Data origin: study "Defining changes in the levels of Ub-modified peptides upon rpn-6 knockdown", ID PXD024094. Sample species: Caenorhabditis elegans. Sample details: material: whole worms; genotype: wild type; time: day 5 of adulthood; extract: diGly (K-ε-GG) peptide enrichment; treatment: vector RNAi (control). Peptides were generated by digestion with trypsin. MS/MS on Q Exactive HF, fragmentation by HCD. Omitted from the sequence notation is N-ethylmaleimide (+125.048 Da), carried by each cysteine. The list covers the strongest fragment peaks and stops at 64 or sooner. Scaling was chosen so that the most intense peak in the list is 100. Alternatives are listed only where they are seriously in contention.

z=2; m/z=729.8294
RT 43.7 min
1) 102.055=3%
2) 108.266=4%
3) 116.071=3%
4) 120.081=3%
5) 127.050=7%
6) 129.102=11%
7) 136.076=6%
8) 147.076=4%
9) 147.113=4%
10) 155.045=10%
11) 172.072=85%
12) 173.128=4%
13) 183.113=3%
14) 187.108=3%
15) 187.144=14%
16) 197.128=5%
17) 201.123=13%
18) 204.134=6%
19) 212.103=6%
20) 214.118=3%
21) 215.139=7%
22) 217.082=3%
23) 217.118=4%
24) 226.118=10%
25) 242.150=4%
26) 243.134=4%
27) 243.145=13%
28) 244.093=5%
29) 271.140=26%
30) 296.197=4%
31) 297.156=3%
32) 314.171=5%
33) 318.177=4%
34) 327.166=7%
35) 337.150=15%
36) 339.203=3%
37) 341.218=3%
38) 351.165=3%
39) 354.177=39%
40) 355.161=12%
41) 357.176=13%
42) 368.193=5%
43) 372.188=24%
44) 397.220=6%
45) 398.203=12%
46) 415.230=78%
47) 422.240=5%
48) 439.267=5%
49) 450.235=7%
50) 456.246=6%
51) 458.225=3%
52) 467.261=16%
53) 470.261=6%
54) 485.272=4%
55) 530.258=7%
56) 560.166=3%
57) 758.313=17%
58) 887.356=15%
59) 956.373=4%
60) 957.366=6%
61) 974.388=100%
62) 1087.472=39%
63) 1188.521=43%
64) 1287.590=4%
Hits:
1. GNVTISECDPNGK (confidence 99%)
Modifications: only the fixed ones
Formula: C59H95N17O24S
Error: -1.0 ppm
Intensity explained: 81%
Protein match: Intermediate filament protein ifb-1 (ifb-1, Q19289)
Residues: 476-488
Protein's organism: Caenorhabditis elegans
Observed mass: 1457.644 Da
Stretches of unproven order: G1-N2
Ions assigned:
1) 102.055=3% imm. E
2) 108.266=4% ?
3) 116.071=3% ?
4) 120.081=3% ?
5) 127.050=7% ?
6) 129.102=11% y1-H2O
7) 136.076=6% ?
8) 147.076=4% ?
9) 147.113=4% y1
10) 155.045=10% b2-NH3
11) 172.072=85% b2
12) 173.128=4% int. VT-CO
13) 183.113=3% int. VT-H2O
14) 187.108=3% y2-NH3
15) 187.144=14% int. TI-CO
16) 197.128=5% int. TI-H2O
17) 201.123=13% int. VT
18) 204.134=6% y2
19) 212.103=6% int. PN
20) 214.118=3% int. NV
21) 215.139=7% int. TI
22) 217.082=3% int. SE
23) 217.118=4% ?
24) 226.118=10% ?
25) 242.150=4% ?
26) 243.134=4% ?
27) 243.145=13% a3
28) 244.093=5% ?
29) 271.140=26% b3
30) 296.197=4% ?
31) 297.156=3% ?
32) 314.171=5% ?
33) 318.177=4% y3
34) 327.166=7% ?
35) 337.150=15% ?
36) 339.203=3% ?
37) 341.218=3% ?
38) 351.165=3% ?
39) 354.177=39% b4-H2O
40) 355.161=12% b4-NH3
41) 357.176=13% ?
42) 368.193=5% ?
43) 372.188=24% b4
44) 397.220=6% y4-H2O
45) 398.203=12% y4-NH3
46) 415.230=78% y4
47) 422.240=5% ?
48) 439.267=5% ?
49) 450.235=7% ?
50) 456.246=6% ?
51) 458.225=3% ?
52) 467.261=16% b5-H2O
53) 470.261=6% ?
54) 485.272=4% b5
55) 530.258=7% y5
56) 560.166=3% int. SECD
57) 758.313=17% y6
58) 887.356=15% y7
59) 956.373=4% y8-H2O
60) 957.366=6% y8-NH3
61) 974.388=100% y8
62) 1087.472=39% y9
63) 1188.521=43% y10
64) 1287.590=4% y11